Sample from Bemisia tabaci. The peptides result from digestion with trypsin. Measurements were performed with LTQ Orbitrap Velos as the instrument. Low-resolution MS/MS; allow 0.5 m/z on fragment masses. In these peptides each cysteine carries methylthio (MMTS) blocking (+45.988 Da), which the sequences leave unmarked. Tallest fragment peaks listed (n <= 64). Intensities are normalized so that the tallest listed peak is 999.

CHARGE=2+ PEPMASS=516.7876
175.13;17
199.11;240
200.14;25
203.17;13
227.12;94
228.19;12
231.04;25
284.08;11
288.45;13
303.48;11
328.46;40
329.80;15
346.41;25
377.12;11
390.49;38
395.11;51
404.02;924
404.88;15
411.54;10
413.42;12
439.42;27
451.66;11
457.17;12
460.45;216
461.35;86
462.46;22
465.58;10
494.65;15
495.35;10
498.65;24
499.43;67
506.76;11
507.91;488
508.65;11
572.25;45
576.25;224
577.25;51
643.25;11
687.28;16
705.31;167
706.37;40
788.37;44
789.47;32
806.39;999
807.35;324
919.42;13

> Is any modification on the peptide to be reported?
No modifications to list.

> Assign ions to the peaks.
806.39 = y7, 404.02 = y7^2, 507.91 = precursor-H2O^2, 807.35 = y7 M+1, 199.11 = a2, 576.25 = y5, 460.45 = y8^2, 705.31 = y6, 227.12 = b2, 577.25 = y5 M+1, 572.25 = b5, 788.37 = y7-H2O, 706.37 = y6 M+1, 231.04 = y4^2, 175.13 = y1

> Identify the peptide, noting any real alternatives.
LITEDASKR [very strong, 99%]

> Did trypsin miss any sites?
1, C-terminal to K8.